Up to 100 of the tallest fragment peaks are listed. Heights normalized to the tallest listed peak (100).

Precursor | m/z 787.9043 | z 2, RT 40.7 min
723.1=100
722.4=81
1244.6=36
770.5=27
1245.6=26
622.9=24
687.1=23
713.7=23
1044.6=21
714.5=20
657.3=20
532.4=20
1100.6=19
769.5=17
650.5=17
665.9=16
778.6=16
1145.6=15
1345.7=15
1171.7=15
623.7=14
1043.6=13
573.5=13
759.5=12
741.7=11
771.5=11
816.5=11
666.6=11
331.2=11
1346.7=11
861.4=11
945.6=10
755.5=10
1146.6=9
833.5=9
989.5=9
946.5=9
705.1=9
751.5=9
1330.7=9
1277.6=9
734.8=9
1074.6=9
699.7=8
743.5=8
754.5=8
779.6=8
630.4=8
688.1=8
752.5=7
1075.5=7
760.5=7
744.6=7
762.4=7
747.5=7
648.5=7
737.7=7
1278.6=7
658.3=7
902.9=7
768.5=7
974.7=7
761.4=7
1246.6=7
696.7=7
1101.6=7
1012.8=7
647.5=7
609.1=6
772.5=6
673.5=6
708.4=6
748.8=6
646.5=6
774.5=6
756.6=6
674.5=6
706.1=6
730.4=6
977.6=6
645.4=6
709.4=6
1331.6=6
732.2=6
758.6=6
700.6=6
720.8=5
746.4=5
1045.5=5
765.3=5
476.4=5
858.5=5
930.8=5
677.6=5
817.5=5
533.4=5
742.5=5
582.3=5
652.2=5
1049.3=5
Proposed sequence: ALIQM(+15.99)GSVEEAVQAL (prob. 0.90)
Calculated mass: 1573.8022 Da
Precursor mass error: -5.1 ppm
Share of listed intensity explained: 16%
Source protein: Polypyrimidine tract-binding protein 1 (PTBP1, P26599)
Protein positions: 520-534
Observed mass: 1573.794 Da
Peptide ends: one end was not made by the enzyme
Order taken from the database: A1-I3, Q4-M5, G6-S7, Q13-L15
Identified fragments:
ion	m/z
y3	331.2
b5	573.5
y7	759.5
y7 13C	760.5
b8	816.5
b8 13C	817.5
y8	858.5
y9 or b9	945.6
b10	1074.6
b11	1145.6
b11 13C	1146.6
b12	1244.6
b12 13C	1245.6
y12	1277.6
y12 13C	1278.6

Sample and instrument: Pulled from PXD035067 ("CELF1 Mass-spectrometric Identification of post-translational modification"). Origin (species): Homo sapiens. GFP-trap immunoprecipitation of GFP-CELF1, SDS-PAGE gel excision (50-120 kDa), trypsin or chymotrypsin digestion; nano-LC C18 45 min gradient, Orbitrap Fusion Lumos DDA top 30, CID ion trap MS/MS; Mascot search with phospho and GlyGly modifications. Experimental condition: strain: MCF-10A; material: cells, GFP-CELF1 immunoprecipitate gel band; genotype: overexpression of GFP-tagged wild-type CELF1; extract: chymotrypsin digest. Enzymatic digestion was performed using chymotrypsin. Fragmentation by CID; spectra measured on Orbitrap Fusion Lumos. Low-resolution MS/MS; allow 0.5 m/z on fragment masses.